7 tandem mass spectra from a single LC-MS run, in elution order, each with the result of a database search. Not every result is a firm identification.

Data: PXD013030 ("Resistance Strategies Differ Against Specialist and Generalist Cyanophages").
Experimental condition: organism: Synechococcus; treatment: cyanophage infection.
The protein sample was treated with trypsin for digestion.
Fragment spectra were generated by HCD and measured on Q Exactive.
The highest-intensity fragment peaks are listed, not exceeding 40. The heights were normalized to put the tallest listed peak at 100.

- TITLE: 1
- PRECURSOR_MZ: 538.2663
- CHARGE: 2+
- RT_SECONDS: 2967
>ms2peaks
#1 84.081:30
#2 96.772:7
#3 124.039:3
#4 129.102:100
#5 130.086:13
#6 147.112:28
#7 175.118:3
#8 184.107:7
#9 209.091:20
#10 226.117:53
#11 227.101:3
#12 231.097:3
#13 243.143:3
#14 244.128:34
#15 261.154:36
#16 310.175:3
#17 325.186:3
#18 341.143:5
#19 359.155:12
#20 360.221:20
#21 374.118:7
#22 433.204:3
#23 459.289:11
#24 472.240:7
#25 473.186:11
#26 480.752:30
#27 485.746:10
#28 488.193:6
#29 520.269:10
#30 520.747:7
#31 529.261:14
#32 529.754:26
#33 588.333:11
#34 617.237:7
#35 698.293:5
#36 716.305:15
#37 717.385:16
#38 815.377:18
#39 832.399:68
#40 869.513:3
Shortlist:
#1 DKDEEVVNK - 99%
Backbone bonds with an ion: 8 of 8
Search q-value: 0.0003
Fragment annotation:
imm. K-NH3	84.08
y1-H2O	129.10
y1-NH3	130.09
y1	147.11
b2-H2O	226.12
b2-NH3	227.10
y2-H2O	243.14
b2	244.13
y2	261.15
b3-H2O	341.14
b3	359.16
y3	360.22
int(DEE)	374.12
y4	459.29
y8-NH3²⁺	472.24
int(DEEV)	473.19
y8²⁺	480.75
b4	488.19
parent-H2O²⁺	529.26
parent-NH3²⁺	529.75
y5	588.33
b5	617.24
b6-H2O	698.29
b6	716.31
b7	815.38
y7	832.40

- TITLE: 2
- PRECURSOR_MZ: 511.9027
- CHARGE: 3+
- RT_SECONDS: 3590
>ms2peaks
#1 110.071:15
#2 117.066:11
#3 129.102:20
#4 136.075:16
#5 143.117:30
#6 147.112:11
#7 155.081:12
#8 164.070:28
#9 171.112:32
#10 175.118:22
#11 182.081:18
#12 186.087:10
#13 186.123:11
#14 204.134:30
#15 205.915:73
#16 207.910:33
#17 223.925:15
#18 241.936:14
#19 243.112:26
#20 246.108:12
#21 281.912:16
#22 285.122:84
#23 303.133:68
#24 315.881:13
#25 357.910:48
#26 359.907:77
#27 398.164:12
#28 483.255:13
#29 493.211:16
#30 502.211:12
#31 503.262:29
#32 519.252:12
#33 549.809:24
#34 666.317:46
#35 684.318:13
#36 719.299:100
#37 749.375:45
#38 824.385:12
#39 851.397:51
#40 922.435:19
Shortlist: no reliable match

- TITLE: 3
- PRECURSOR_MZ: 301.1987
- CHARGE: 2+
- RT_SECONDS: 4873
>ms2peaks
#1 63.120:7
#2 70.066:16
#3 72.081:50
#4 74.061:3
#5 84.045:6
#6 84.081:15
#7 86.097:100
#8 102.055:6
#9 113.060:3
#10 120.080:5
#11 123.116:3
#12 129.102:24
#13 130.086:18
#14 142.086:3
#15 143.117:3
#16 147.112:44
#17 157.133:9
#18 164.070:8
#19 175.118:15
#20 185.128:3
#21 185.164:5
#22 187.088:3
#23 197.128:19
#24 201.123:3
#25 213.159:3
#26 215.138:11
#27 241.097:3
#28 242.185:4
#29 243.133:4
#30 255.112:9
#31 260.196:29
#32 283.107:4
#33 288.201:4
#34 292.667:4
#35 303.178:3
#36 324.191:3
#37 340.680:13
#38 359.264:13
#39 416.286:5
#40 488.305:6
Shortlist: unidentified

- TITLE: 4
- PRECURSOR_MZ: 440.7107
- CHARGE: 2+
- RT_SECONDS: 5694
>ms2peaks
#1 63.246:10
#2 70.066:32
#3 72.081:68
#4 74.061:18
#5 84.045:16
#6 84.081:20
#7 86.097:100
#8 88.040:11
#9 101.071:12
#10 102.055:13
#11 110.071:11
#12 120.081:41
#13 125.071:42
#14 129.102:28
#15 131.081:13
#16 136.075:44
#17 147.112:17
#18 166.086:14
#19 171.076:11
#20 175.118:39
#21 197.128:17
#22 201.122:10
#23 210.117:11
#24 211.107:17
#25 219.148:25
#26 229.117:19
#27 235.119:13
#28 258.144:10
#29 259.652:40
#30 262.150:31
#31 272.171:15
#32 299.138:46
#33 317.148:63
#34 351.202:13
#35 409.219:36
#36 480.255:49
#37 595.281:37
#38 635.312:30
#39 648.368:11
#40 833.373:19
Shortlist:
#1 TGSYAEPR - 45%
Fragment annotation:
imm. P	70.07
a1	74.06
imm. E-H2O	84.05
imm. E	102.06
a2	131.08
imm. Y	136.08
y1	175.12
y2	272.17
y5	635.31

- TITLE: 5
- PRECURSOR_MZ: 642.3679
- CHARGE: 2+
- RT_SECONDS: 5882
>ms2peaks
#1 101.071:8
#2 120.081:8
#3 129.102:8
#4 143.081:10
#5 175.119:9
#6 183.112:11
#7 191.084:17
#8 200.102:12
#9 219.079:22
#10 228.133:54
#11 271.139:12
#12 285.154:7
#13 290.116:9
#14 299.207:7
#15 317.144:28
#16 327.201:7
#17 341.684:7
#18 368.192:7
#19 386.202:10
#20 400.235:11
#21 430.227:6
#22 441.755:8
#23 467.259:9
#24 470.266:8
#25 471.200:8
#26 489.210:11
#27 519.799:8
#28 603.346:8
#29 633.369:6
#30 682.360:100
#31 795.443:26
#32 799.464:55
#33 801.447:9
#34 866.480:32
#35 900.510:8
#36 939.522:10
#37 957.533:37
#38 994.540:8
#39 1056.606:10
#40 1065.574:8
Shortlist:
#1 GAVVGTPVASAQVK - 90%
Backbone bonds with an ion: 5 of 13
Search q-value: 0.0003
Fragment annotation:
a2	101.07
y1-H2O	129.10
b3	228.13
a4	299.21
b4	327.20
int(SAQV)	386.20
y8²⁺	400.24
y9-H2O²⁺	441.76
b6-H2O	467.26
y10-H2O²⁺	470.27
y11-H2O²⁺	519.80
y6	603.35
y8	799.46
y9	900.51
y10-H2O	939.52
y10	957.53
y11	1056.61

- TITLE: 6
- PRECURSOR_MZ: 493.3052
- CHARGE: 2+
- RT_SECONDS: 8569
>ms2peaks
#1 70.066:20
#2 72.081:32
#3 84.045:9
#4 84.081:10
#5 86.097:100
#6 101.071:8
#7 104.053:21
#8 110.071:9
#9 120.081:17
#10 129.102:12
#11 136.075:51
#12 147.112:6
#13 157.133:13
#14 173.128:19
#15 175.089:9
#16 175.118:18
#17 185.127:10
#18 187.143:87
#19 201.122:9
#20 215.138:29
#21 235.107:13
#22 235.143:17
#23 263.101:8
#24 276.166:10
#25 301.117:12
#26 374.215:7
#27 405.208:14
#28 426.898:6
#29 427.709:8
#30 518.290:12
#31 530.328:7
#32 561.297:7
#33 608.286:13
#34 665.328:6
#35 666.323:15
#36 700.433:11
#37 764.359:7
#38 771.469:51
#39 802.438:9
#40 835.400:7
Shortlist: unknown

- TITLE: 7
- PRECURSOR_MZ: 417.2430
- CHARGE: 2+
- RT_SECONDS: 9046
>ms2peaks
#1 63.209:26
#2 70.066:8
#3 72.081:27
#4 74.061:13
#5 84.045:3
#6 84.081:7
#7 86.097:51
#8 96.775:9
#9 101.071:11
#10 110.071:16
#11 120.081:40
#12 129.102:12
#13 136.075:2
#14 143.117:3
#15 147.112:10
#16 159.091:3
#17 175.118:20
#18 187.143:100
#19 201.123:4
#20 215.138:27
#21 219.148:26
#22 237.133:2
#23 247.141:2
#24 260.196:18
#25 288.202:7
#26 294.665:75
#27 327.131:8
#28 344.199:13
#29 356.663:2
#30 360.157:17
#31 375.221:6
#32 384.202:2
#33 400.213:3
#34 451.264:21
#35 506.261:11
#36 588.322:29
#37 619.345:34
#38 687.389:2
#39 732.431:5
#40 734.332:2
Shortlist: unassigned